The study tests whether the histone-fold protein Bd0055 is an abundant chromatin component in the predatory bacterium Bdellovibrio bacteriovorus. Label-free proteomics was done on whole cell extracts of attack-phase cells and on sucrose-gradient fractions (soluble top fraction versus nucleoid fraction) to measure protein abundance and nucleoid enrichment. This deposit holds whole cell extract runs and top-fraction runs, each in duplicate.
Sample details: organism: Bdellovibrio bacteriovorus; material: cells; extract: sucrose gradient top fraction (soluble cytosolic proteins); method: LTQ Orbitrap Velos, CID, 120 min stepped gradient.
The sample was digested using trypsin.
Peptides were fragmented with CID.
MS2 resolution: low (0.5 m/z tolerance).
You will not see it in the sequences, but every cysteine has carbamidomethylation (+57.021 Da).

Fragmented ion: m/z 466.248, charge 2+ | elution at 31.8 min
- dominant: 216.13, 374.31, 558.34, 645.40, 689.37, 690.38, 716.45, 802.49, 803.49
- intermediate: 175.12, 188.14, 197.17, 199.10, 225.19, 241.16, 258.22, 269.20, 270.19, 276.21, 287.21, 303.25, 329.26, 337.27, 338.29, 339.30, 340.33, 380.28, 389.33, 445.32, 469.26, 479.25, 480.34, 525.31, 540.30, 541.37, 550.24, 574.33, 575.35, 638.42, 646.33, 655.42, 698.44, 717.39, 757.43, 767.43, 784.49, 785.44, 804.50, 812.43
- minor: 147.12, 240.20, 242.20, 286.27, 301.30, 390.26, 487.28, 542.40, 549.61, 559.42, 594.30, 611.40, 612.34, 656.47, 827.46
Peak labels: y(1) +R = 175.12, y(2) +Q = 303.25, y(3) +A = 374.31, y(4) +A = 445.32, y(5) +I = 558.34, y(6) +S = 645.40, y(7) +A = 716.45, b(2) +NT = 216.13, b(3) +A = 287.21, b(5) +SI = 487.28, b(8) +AAQ = 757.43, y(2)-NH3 = 286.27, y(7)-H2O = 698.44, b(2)-NH3 = 199.10, b(3)-H2O = 269.20, b(5)-H2O = 469.26, b(6)-H2O = 540.30, b(7)-H2O = 611.40, a(2) = 188.14, y(5) 13C = 559.42, y(6) 13C = 646.33, y(7) 13C = 717.39
First choice: NTASIAAQR [0.90]
Monoisotopic mass: 930.4883 Da | Explained intensity: 48% | Backbone bonds with an ion: 7 of 8 | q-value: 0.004 | Termini: one end was not made by the enzyme | Residues whose order the peaks leave open: N1-T2